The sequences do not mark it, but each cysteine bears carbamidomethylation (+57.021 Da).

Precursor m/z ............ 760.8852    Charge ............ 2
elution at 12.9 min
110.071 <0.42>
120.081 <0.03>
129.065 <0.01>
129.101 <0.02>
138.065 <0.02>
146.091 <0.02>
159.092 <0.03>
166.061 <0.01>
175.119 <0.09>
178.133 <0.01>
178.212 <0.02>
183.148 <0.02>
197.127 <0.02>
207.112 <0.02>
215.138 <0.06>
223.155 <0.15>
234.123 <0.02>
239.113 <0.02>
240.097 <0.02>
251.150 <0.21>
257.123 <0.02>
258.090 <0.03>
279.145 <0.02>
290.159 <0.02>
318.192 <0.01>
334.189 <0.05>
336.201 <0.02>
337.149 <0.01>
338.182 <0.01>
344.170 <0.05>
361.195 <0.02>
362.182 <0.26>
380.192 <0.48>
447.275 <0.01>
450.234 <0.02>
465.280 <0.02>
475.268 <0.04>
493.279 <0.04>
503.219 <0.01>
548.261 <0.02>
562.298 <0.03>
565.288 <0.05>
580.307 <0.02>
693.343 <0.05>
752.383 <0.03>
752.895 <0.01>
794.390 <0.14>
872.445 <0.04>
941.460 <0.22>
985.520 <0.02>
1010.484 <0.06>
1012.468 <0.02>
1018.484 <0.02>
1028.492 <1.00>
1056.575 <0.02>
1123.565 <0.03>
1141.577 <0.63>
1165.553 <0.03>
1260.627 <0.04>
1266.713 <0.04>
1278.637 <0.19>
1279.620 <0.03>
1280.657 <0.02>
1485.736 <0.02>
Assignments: 175.12 [y1]; 361.20 [y2]; 565.29 [y4]; 693.34 [y5]; 794.39 [y6]; 941.46 [y7]; 1028.49 [y8]; 1141.58 [y9]; 1278.64 [y10]; 380.19 [b3]; 493.28 [b4]; 580.31 [b5]; 344.17 [y2-NH3]; 548.26 [y4-NH3]; 1010.48 [y8-H2O]; 1123.57 [y9-H2O]; 1260.63 [y10-H2O]; 362.18 [b3-H2O]; 475.27 [b4-H2O]; 562.30 [b5-H2O]; 215.14 [a2]; 465.28 [a4]; 223.16 [int LH-CO]; 251.15 [int LH]; 338.18 [int HLS]; 110.07 [immonium H]; 120.08 [immonium F]; 159.09 [immonium W]
Interpretation: ELHLSFTQGFWR
Confidence: 99%
Competing matches: n/a
Mods: none | Matched intensity: 85% | Cleavages seen: 9 of 11 | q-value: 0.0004 | Order not fixed by the main ion series: E1-L2, G9-F10

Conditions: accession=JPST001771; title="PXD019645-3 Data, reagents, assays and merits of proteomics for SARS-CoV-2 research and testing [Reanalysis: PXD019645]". Sample conditions: material: cells. Digestion protease: trypsin. What were the spectra measured on? Orbitrap Fusion Lumos.